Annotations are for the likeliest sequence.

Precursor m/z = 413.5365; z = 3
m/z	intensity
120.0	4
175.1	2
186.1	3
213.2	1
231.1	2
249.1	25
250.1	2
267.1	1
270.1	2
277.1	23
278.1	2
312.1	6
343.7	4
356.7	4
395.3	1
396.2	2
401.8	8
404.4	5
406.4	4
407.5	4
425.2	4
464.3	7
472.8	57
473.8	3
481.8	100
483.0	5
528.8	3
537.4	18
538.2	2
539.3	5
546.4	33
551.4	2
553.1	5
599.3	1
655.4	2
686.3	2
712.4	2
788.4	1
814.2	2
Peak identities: 175.1 = y1, 249.1 = a2, 277.1 = b2, 312.1 = y2, 343.7 = y5++, 425.2 = y3, 464.3 = b7++, 472.8 = y7-H2O++, 481.8 = y7++, 537.4 = y8-H2O++, 539.3 = y4, 546.4 = y8++, 553.1 = b4, 686.3 = y5
Possible sequences:
* FEEFFNLHR (confidence 0.99)
Modified residues: none
Chemical formula: C59H79N15O15
Calculated monoisotopic mass: 1237.5880 Da
Error: -0.3 ppm
Bonds covered: 7 of 8
Source protein: Interferon-induced GTP-binding protein Mx1 (MX1, P20591)
Position in protein: 492-500
Species: Homo sapiens
Precursor neutral mass: 1237.588 Da
Peptide ends: one end was not made by the enzyme

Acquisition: Taxon: Homo sapiens. The sample was digested using trypsin. Mass spectrometer: LTQ Orbitrap Velos. Fragment tolerance: 0.5 m/z.